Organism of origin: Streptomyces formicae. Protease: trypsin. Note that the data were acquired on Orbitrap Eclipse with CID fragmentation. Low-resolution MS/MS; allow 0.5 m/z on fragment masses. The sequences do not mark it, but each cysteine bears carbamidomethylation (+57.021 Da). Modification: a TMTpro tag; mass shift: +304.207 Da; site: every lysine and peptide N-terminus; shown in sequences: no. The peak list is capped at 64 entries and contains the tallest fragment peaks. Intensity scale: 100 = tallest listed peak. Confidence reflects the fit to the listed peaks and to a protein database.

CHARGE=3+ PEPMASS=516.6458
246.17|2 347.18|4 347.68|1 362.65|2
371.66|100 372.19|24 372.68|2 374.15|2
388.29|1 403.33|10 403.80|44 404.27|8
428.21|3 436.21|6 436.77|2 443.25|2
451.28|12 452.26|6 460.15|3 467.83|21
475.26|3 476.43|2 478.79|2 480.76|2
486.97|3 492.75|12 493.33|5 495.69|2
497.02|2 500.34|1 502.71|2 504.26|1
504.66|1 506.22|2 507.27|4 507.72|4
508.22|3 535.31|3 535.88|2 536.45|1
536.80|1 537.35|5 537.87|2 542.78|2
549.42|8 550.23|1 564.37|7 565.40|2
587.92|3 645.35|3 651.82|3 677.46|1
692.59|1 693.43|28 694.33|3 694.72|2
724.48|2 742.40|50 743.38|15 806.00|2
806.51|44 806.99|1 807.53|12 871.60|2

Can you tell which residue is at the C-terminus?
Arginine, i.e. R.

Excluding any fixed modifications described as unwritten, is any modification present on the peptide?
None.

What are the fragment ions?
371.66 y7^2 | 742.40 y7 | 403.80 b5^2 | 806.51 b5 | 693.43 b4 | 743.38 y7 M+1 | 537.35 b8^2 | 694.33 b4 M+1 | 475.26 y4 | 428.21 y8^2 | 587.92 b9^2 | 645.35 y6 | 246.17 y2 | 374.15 y3 | 480.76 b7^2

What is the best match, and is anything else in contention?
  FGALIPGLTQAR	99%

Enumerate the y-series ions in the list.
y2, y3, y4, y6, y7 and y8.

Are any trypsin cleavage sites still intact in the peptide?
There are none.